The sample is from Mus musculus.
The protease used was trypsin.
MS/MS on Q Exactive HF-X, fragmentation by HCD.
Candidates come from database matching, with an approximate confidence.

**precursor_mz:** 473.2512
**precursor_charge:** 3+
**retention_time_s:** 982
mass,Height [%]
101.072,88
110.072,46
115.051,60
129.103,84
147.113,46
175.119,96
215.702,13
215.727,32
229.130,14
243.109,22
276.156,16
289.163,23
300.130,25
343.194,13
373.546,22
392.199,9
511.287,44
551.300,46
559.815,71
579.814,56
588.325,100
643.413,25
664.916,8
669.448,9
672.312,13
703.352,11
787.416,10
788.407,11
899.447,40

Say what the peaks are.
175.119 (y1) | 289.163 (y2) | 511.287 (y8(2+)) | 559.815 (y9(2+)) | 588.325 (y10(2+)) | 115.051 (b2) | 243.109 (b3) | 300.130 (b4) | 551.300 (y9-NH3(2+)) | 579.814 (y10-NH3(2+)) | 101.072 (Q immonium)

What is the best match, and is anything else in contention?
GGQGPPPPRRENR (almost certain)

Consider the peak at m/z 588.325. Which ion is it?
The signal at m/z 588.325 is annotated y10(2+): the last 10 residues (GPPPPRRENR), charge 2+.

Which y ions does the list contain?
y1, y2, y8, y9 and y10.

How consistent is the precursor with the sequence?
That is an error of -1.2 ppm, since the calculated m/z is 473.2518.